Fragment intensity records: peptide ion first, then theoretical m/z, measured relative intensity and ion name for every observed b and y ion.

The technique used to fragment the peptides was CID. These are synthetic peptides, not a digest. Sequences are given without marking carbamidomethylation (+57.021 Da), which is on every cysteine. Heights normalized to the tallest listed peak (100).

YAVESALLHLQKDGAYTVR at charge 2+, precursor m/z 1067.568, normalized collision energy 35
334.18|1 [b3]
375.24|4 [y3]
463.22|3 [b4]
519.27|1 [y9²⁺]
538.30|7 [y4]
549.30|1 [b10²⁺]
550.25|2 [b5]
609.34|3 [y5]
613.33|1 [b11²⁺]
621.29|6 [b6]
644.34|5 [y11²⁺]
666.36|81 [y6]
677.38|1 [b12²⁺]
700.89|5 [y12²⁺]
734.37|7 [b7]
757.43|7 [y13²⁺]
763.40|2 [b14²⁺]
781.38|23 [y7]
792.95|4 [y14²⁺]
798.92|1 [b15²⁺]
836.46|24 [y15²⁺]
847.46|7 [b8]
880.45|1 [b16²⁺]
900.98|11 [y16²⁺]
909.48|26 [y8]
930.98|1 [b17²⁺]
950.52|12 [y17²⁺]
980.51|2 [b18²⁺]
984.51|30 [b9]
1037.54|46 [y9]
1097.60|20 [b10]
1150.62|48 [y10]
1225.66|16 [b11]
1287.68|100 [y11]
1353.75|13 [b12]
1400.76|38 [y12]
1468.78|40 [b13]
1513.85|13 [y13]
1525.80|2 [b14]
1584.89|5 [y14]
1596.84|6 [b15]
1671.92|4 [y15]
1759.90|3 [b16]
1800.96|1 [y16]
1860.95|1 [b17]
1900.03|1 [y17]
1960.02|7 [b18]

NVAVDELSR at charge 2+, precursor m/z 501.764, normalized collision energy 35
175.12|1 [y1]
214.12|29 [b2]
262.15|4 [y2]
285.16|17 [b3]
310.16|1 [y5²⁺]
359.69|1 [y6²⁺]
375.24|2 [y3]
384.22|11 [b4]
395.21|1 [y7²⁺]
444.74|2 [y8²⁺]
619.30|25 [y5]
628.29|1 [b6]
718.37|26 [y6]
741.38|3 [b7]
789.41|100 [y7]
828.41|1 [b8]
888.48|1 [y8]

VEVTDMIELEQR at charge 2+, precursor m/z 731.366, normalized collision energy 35
229.12|15 [b2]
303.18|23 [y2]
328.19|10 [b3]
394.22|1 [y6²⁺]
429.23|8 [b4]
432.22|49 [y3]
517.25|5 [y8²⁺]
544.26|14 [b5]
545.30|49 [y4]
617.31|31 [y10²⁺]
674.35|100 [y5]
675.30|59 [b6]
681.83|7 [y11²⁺]
787.43|55 [y6]
788.39|72 [b7]
917.43|31 [b8]
918.47|38 [y7]
1030.51|39 [b9]
1033.50|32 [y8]
1134.55|47 [y9]
1159.56|24 [b10]
1233.61|28 [y10]
1287.61|9 [b11]
1362.66|1 [y11]

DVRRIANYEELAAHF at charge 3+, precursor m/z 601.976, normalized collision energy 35
186.11|1 [b3²⁺]
215.10|1 [b2]
223.11|1 [y4²⁺]
264.16|1 [b4²⁺]
303.15|8 [y2]
320.70|1 [b5²⁺]
344.18|1 [y6²⁺]
356.22|1 [b6²⁺]
371.20|1 [b3]
374.18|2 [y3]
408.70|1 [y7²⁺]
445.22|1 [y4]
490.23|1 [y8²⁺]
527.30|1 [b4]
547.25|42 [y9²⁺]
558.30|4 [y5]
559.29|4 [b9²⁺]
623.81|8 [b10²⁺]
639.31|2 [y11²⁺]
640.39|1 [b5]
680.35|10 [b11²⁺]
687.35|2 [y6]
711.43|1 [b6]
715.87|53 [b12²⁺]
717.36|6 [y12²⁺]
751.39|100 [b13²⁺]
795.41|1 [y13²⁺]
816.39|1 [y7]
819.92|13 [b14²⁺]
825.47|1 [b7]
979.45|1 [y8]
988.53|1 [b8]
1093.49|1 [y9]
1117.57|1 [b9]
1164.53|1 [y10]
1246.62|1 [b10]
1277.62|1 [y11]
1359.70|1 [b11]
1501.78|1 [b13]

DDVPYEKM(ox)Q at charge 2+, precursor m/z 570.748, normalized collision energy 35
231.06|4 [b2]
276.13|1 [y4²⁺]
294.11|1 [y2]
330.13|22 [b3]
406.19|67 [y6²⁺]
422.21|6 [y3]
424.20|1 [b7²⁺]
427.18|2 [b4]
455.72|16 [y7²⁺]
497.71|1 [b8²⁺]
513.23|1 [y8²⁺]
551.25|5 [y4]
590.25|1 [b5]
714.31|4 [y5]
719.29|4 [b6]
811.37|100 [y6]
847.38|1 [b7]
910.43|1 [y7]
994.42|6 [b8]
1025.46|1 [y8]

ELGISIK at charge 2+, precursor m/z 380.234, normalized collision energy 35
147.11|3 [y1]
243.13|3 [b2]
259.17|1 [y5²⁺]
260.20|3 [y2]
300.16|1 [b3]
315.71|1 [y6²⁺]
347.23|100 [y3]
413.24|1 [b4]
460.31|1 [y4]
500.27|1 [b5]
517.33|18 [y5]
613.36|1 [b6]
630.42|1 [y6]

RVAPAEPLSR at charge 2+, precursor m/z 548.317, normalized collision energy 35
175.12|9 [y1]
248.16|1 [b5²⁺]
256.18|2 [b2]
262.15|1 [y2]
312.68|2 [b6²⁺]
327.21|6 [b3]
361.20|2 [b7²⁺]
375.24|1 [y3]
385.21|3 [y7²⁺]
417.75|1 [b8²⁺]
420.73|3 [y8²⁺]
424.27|1 [b4]
461.26|1 [b9²⁺]
470.27|1 [y9²⁺]
472.29|90 [y4]
495.30|10 [b5]
601.33|1 [y5]
624.35|100 [b6]
672.37|2 [y6]
721.40|1 [b7]
769.42|16 [y7]
834.48|11 [b8]
840.46|16 [y8]
921.52|14 [b9]
939.53|22 [y9]

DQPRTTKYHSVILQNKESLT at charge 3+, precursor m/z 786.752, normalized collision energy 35
233.15|1 [y2]
244.09|2 [b2]
249.13|1 [b4²⁺]
289.16|1 [y5²⁺]
320.18|1 [y3]
341.15|1 [b3]
346.18|1 [y6²⁺]
350.17|1 [b6²⁺]
410.21|1 [y7²⁺]
414.22|2 [b7²⁺]
449.22|4 [y4]
495.75|2 [b8²⁺]
497.25|5 [b4]
523.30|2 [y9²⁺]
564.28|33 [b9²⁺]
577.32|12 [y5]
607.80|24 [b10²⁺]
616.35|3 [y11²⁺]
657.33|53 [b11²⁺]
684.88|11 [y12²⁺]
691.36|39 [y6]
713.88|87 [b12²⁺]
766.41|57 [y13²⁺]
770.42|95 [b13²⁺]
819.42|20 [y7]
827.44|13 [b7]
830.46|2 [y14²⁺]
834.45|100 [b14²⁺]
891.47|67 [b15²⁺]
931.50|3 [y16²⁺]
932.50|50 [y8]
955.52|39 [b16²⁺]
990.50|19 [b8]
1009.56|2 [y17²⁺]
1020.04|32 [b17²⁺]
1045.59|40 [y9]
1058.08|8 [y18²⁺]
1063.55|33 [b18²⁺]
1120.10|39 [b19²⁺]
1122.11|2 [y19²⁺]
1127.56|5 [b9]
1144.66|12 [y10]
1214.59|3 [b10]
1231.69|15 [y11]
1313.66|2 [b11]
1368.75|1 [y12]
1426.74|2 [b12]
1531.81|1 [y13]
1539.83|1 [b13]
1667.89|1 [b14]
1781.93|1 [b15]
1910.02|1 [b16]

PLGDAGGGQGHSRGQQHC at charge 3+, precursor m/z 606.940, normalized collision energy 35
179.05|1 [y1]
211.14|5 [b2]
268.17|2 [b3]
315.13|1 [y5²⁺]
316.11|2 [y2]
383.19|6 [b4]
444.17|1 [y3]
454.23|2 [b5]
505.22|1 [y8²⁺]
511.25|1 [b6]
517.74|1 [b12²⁺]
533.73|2 [y9²⁺]
568.27|1 [b7]
572.22|1 [y4]
595.79|5 [b13²⁺]
597.76|5 [y10²⁺]
624.30|1 [b14²⁺]
625.29|1 [b8]
626.27|2 [y11²⁺]
629.25|1 [y5]
654.78|5 [y12²⁺]
683.29|11 [y13²⁺]
688.33|2 [b15²⁺]
718.81|27 [y14²⁺]
752.36|5 [b16²⁺]
753.35|1 [b9]
776.33|6 [y15²⁺]
785.35|1 [y6]
804.84|100 [y16²⁺]
810.37|1 [b10]
820.89|8 [b17²⁺]
861.38|21 [y17²⁺]
872.38|1 [y7]
947.43|1 [b11]
1009.44|1 [y8]
1034.46|1 [b12]
1066.46|1 [y9]
1190.57|1 [b13]
1194.52|1 [y10]

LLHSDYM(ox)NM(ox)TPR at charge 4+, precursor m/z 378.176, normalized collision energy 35
175.12|7 [y1]
182.62|1 [b3²⁺]
187.11|1 [y3²⁺]
226.14|2 [b4²⁺]
227.18|3 [b2]
260.63|4 [y4²⁺]
272.17|11 [y2]
283.65|20 [b5²⁺]
317.65|1 [y5²⁺]
364.23|9 [b3]
365.18|100 [b6²⁺]
373.22|4 [y3]
391.17|1 [y6²⁺]
428.51|2 [y10³⁺]
438.70|48 [b7²⁺]
451.27|4 [b4]
466.20|8 [y11³⁺]
472.70|7 [y7²⁺]
495.72|12 [b8²⁺]
520.25|1 [y4]
530.22|2 [y8²⁺]
566.29|6 [b5]
569.24|2 [b9²⁺]
573.73|1 [y9²⁺]
619.76|1 [b10²⁺]
634.30|1 [y5]
642.26|1 [y10²⁺]
668.29|1 [b11²⁺]
729.36|2 [b6]
781.33|1 [y6]
876.39|2 [b7]

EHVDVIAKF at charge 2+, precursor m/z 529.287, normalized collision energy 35
166.09|30 [y1]
241.11|1 [b4²⁺]
267.11|42 [b2]
289.19|6 [y5²⁺]
294.18|39 [y2]
347.18|2 [b6²⁺]
365.22|53 [y3]
366.18|37 [b3]
396.24|1 [y7²⁺]
446.75|49 [b8²⁺]
464.77|37 [y8²⁺]
478.30|72 [y4]
481.20|8 [b4]
577.37|26 [y5]
580.27|21 [b5]
692.40|76 [y6]
693.36|66 [b6]
764.39|100 [b7]
791.47|99 [y7]
892.49|21 [b8]
928.53|1 [y8]

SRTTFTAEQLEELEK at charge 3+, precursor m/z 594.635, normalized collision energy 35
173.10|1 [b3²⁺]
244.14|3 [b2]
276.16|12 [y2]
297.16|1 [b5²⁺]
324.17|1 [y5²⁺]
345.19|1 [b3]
347.68|4 [b6²⁺]
380.71|8 [y6²⁺]
383.20|12 [b7²⁺]
389.24|12 [y3]
444.74|15 [y7²⁺]
446.24|4 [b4]
447.72|39 [b8²⁺]
509.26|14 [y8²⁺]
511.75|31 [b9²⁺]
518.28|29 [y4]
544.78|10 [y9²⁺]
568.29|77 [b10²⁺]
632.81|25 [b11²⁺]
647.32|100 [y5]
668.84|2 [y11²⁺]
694.35|18 [b6]
697.33|17 [b12²⁺]
719.36|2 [y12²⁺]
753.88|25 [b13²⁺]
760.41|63 [y6]
765.39|29 [b7]
769.88|2 [y13²⁺]
818.40|91 [b14²⁺]
847.93|1 [y14²⁺]
888.47|34 [y7]
894.43|13 [b8]
1017.51|9 [y8]
1022.49|9 [b9]
1088.55|4 [y9]
1135.57|1 [b10]
1189.59|1 [y10]
1264.62|1 [b11]
1393.66|1 [b12]

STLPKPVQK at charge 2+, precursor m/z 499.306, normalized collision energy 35
147.11|1 [y1]
189.09|5 [b2]
275.17|1 [y2]
300.20|1 [y5²⁺]
302.17|1 [b3]
348.72|30 [y6²⁺]
362.22|1 [b7²⁺]
374.24|1 [y3]
399.22|1 [b4]
405.27|45 [y7²⁺]
426.25|1 [b8²⁺]
455.79|3 [y8²⁺]
471.29|16 [y4]
527.32|4 [b5]
599.39|4 [y5]
624.37|1 [b6]
696.44|100 [y6]
723.44|2 [b7]
809.52|5 [y7]
851.50|7 [b8]
910.57|1 [y8]